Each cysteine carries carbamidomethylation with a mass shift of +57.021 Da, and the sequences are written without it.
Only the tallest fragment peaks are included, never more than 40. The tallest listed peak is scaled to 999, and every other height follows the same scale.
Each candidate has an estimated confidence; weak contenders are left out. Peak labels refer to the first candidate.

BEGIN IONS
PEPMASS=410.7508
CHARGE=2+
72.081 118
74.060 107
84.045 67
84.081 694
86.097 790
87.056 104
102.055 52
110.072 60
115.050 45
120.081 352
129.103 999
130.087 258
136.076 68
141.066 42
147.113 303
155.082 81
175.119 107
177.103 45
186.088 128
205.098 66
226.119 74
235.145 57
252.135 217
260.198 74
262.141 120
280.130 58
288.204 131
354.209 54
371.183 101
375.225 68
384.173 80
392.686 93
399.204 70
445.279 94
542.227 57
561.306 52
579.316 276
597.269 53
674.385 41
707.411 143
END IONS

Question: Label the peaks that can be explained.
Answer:
  147.113 y1
  260.198 y2
  579.316 y5
  561.306 b5
  674.385 b6
  129.103 y1-H2O
  130.087 y1-NH3
  84.081 immonium K-NH3
  86.097 immonium L/I
  120.081 immonium F

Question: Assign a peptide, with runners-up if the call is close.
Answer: KLN[Deamidated]GFLK
Certainty: 0.85
Close rivals: LKN[Deamidated]GFLK (0.10)